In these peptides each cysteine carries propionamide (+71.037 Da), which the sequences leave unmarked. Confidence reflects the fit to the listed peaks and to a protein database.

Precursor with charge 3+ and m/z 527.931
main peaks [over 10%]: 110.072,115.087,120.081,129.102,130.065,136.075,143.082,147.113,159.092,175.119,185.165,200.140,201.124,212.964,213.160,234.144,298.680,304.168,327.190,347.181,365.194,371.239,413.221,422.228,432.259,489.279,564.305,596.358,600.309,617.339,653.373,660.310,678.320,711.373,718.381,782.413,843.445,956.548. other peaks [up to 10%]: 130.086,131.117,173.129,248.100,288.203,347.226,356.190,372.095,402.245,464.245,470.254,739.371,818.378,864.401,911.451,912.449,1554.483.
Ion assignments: {"immonium H": 110.07, "immonium W": 159.09, "y1": 175.12, "a2": 200.14, "y2": 288.20, "b3-H2O": 347.18, "b3": 365.19, "y3": 402.25, "y4": 489.28, "y5-NH3": 600.31, "y5": 617.34, "b6-H2O": 660.31, "b6": 678.32, "y6": 718.38, "b7": 864.40}
Peptide: NLHPESWTQSNIR (0.99)
Mods: none; Monoisotopic mass: 1580.7696 Da; Matched intensity: 28%; Bonds covered: 8 of 12; Protein's organism: Bos taurus; Observed mass: 1580.771 Da

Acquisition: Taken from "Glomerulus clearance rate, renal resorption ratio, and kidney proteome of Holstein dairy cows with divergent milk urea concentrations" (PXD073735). Sample: Bos taurus. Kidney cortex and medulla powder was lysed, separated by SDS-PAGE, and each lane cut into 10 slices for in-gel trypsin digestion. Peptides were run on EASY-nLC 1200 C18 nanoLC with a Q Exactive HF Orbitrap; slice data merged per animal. Sample details: strain: German Holstein; material: kidney cortex and medulla; medium: total mixed ration, 15% crude protein. Digested with trypsin. The peptides were measured on Q Exactive HF.